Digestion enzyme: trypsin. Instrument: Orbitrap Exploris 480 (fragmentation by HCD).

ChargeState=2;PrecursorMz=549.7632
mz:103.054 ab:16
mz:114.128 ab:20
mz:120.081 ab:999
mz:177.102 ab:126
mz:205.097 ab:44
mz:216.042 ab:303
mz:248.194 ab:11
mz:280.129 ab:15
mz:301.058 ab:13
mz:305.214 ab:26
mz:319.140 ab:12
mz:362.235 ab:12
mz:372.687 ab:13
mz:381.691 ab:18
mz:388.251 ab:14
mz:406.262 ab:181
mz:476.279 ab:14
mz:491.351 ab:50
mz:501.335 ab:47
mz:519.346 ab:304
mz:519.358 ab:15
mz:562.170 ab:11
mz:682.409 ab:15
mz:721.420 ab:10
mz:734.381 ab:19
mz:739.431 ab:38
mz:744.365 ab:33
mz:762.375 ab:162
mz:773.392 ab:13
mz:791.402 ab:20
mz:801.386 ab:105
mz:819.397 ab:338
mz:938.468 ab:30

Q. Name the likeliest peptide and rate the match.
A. (tmtpro)-TLY(ph)GFGG
Conf.: very strong
Alternative assignments: none in contention

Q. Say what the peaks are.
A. 120.081 = immonium F, 819.397 = b4+, 519.346 = b2+, 216.042 = immonium Y(ph), 406.262 = b1+, 762.375 = b3+, 177.102 = internal GF-CO, 801.386 = b4-H2O+, 491.351 = a2+, 501.335 = b2-H2O+, 205.097 = internal GF, 744.365 = b3-H2O+, 305.214 = cleaved tag, 791.402 = a4+, 734.381 = a3+, 280.129 = y3+, 301.058 = internal Y(ph)G, 319.140 = y4-H2O+

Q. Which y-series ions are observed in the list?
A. y3.

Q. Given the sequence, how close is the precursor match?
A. The mass error is -0.1 ppm, as the calculated m/z is 549.7632.